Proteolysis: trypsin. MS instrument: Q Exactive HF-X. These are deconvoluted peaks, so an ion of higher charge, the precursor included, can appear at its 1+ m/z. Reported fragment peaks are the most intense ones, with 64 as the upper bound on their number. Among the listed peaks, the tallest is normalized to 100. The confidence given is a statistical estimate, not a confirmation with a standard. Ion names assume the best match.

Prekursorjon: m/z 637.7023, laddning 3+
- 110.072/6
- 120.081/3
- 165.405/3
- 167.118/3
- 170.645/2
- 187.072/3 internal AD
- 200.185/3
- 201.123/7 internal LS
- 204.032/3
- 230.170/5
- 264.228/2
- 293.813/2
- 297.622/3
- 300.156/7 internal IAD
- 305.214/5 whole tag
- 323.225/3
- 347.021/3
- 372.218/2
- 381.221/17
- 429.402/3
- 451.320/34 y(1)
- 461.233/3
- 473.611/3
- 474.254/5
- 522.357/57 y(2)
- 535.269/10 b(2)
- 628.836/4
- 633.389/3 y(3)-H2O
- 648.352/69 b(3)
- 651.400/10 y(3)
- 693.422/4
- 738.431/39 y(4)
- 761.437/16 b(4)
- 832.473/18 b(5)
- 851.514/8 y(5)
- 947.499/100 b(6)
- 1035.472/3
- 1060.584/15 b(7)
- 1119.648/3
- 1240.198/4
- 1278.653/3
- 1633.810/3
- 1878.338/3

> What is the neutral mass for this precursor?
1910.085 Da; that is (m/z − 1.00728) times 3.

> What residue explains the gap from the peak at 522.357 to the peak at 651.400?
The interval measures 129.043 and matches glutamate (E), residue mass 129.043.

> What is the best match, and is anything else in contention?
{"(tmtpro)-DDLIADLLSEAK(tmtpro)": "99%"}